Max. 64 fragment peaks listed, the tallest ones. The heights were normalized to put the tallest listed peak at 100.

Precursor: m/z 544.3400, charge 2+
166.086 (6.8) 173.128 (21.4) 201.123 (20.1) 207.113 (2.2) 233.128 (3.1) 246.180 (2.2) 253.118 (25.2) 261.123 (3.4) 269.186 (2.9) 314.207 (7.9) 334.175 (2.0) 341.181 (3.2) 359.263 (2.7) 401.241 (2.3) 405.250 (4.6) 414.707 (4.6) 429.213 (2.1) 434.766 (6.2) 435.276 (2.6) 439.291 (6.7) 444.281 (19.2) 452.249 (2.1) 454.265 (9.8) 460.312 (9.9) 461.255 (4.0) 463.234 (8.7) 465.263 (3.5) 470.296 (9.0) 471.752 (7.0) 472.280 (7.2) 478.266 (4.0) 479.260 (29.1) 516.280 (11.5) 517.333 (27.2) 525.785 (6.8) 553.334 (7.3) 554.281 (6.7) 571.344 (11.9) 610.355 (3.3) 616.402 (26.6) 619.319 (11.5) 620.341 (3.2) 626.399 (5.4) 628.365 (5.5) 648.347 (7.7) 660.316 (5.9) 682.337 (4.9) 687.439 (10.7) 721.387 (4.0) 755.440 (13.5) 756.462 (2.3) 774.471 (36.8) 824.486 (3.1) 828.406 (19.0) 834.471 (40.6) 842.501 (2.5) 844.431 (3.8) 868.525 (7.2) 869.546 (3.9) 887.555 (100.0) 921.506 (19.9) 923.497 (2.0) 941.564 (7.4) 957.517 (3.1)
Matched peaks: y2 +VK (246.180), y3 +I (359.263), y4 +T (460.312), y5 +G (517.333), y6 +V (616.402), y7 +A (687.439), y8 +S (774.471), y9 +I (887.555), y9++ (444.281), b2 +TV (201.123), b3 +I (314.207), b4 +S (401.241), b5 +A (472.280), b6 +V (571.344), b7 +G (628.365), b9 +TI (842.501), b10 +V (941.564), y8-H2O (756.462), y9-H2O (869.546), y9-H2O++ (435.276), b5-H2O (454.265), b6-H2O (553.334), b7-H2O (610.355), b9-H2O (824.486), a2 (173.128)
Shortlist:
1) TVISAVGTIVK, probability 99%
Mods: none
Theoretical neutral mass: 1086.6649 Da
Error: +0.5 ppm
Intensity explained: 53%
Bonds covered: 9 of 10
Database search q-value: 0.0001
Protein match: SAP30-binding protein (SAP30BP, Q9UHR5)
Position in protein: 294-304
Neutral mass: 1086.665 Da
Order taken from the database: T1-V2
Probable second peptide in the scan: KYLQSTISF [z=2] - y1 (166.086), y2 (253.118), b3 (405.250), y5 (554.281), b5 (620.341), y6 (682.337), b6 (721.387), b7 (834.471), b8 (921.506)

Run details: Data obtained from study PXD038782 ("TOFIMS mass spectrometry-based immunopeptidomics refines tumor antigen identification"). Derived from Homo sapiens. The sample: extract: HLA ligand immunoaffinity purification; method: Orbitrap Fusion Lumos DDA. Enzyme: none (no digestion step). The peptide ions were fragmented by CID.